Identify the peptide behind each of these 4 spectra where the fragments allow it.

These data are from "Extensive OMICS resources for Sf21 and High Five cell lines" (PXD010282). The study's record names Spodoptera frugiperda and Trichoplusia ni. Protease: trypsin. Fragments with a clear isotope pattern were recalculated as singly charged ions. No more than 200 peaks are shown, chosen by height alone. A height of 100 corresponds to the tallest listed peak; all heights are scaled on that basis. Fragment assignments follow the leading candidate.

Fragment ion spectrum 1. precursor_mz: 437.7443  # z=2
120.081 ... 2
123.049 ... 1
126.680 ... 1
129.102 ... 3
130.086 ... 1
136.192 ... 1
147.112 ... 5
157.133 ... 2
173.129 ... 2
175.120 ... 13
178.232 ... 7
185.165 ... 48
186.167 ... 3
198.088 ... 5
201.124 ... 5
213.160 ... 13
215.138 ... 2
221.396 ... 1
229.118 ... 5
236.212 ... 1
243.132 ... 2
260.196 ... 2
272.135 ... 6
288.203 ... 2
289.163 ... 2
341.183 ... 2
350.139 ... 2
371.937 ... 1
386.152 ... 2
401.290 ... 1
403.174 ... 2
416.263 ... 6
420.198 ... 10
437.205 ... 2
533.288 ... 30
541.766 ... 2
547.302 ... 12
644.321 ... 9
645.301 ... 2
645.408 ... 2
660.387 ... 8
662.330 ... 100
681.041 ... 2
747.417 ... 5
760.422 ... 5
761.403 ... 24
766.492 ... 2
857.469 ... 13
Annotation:
  175.120 y1 +R
  289.163 y2 +N
  420.198 y3 +M
  533.288 y4 +I
  662.330 y5 +E
  761.403 y6 +V
  213.160 b2 +LV
  272.135 y2-NH3
  403.174 y3-NH3
  644.321 y5-H2O
  645.301 y5-NH3
  185.165 a2
  201.124 int VE-CO
  215.138 int EI-CO
  229.118 int VE
  243.132 int EI
  186.167 a2 M+1
Leading candidate: LVEIMNR
Conf.: weak
Next best: LVELMNR, weak
The sequence fits with Ile and with Leu.

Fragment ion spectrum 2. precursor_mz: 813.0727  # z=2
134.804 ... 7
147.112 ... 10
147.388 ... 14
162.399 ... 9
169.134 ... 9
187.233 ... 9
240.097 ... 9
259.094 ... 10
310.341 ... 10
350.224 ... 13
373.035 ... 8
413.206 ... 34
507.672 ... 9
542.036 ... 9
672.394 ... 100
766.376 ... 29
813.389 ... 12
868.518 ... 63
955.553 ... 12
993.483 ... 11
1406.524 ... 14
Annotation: none made
Leading candidate: no reliable match

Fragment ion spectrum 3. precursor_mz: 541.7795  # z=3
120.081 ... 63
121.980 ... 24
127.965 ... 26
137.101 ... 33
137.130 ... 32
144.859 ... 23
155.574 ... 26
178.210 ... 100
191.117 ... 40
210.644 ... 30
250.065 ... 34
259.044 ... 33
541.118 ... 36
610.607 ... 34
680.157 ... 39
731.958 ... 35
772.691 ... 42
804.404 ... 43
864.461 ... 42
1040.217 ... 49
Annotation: none made
Leading candidate: no reliable match

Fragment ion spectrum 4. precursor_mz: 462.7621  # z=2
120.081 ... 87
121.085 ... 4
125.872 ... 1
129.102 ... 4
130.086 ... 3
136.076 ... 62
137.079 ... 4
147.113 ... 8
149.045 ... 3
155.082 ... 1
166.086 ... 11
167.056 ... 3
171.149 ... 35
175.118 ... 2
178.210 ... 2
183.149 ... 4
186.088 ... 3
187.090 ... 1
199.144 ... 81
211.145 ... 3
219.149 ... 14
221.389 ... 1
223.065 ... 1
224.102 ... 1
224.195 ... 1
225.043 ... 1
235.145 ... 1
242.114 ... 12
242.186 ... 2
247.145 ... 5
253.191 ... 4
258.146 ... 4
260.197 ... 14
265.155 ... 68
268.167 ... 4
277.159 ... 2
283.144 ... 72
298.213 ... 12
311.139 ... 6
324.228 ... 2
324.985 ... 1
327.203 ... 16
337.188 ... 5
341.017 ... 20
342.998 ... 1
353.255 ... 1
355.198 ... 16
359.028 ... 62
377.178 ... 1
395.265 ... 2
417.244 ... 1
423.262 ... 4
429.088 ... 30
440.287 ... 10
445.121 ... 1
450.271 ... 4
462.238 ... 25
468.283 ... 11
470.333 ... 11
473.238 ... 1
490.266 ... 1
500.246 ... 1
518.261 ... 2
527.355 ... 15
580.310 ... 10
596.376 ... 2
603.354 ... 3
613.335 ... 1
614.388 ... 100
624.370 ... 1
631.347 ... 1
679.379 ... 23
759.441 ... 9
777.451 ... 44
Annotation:
  147.113 y1 +K
  260.197 y2 +L
  470.333 y4 +PL
  527.355 y5 +G
  614.388 y6 +S
  777.451 y7 +Y
  311.139 b2 +FY
  129.102 y1-H2O
  130.086 y1-NH3
  242.186 y2-H2O
  596.376 y6-H2O
  759.441 y7-H2O
  283.144 a2
  155.082 int GP
  183.149 int PL-CO
  211.145 int PL
  224.102 int SGP-H2O
  242.114 int SGP
  268.167 int GPL
  324.228 int PLL
  355.198 int SGPL
  120.081 immonium F
  136.076 immonium Y
  121.085 immonium F M+1
  137.079 immonium Y M+1
Leading candidate: FYSGPLLK
Conf.: strong
Order not fixed by the main ion series: P5-L6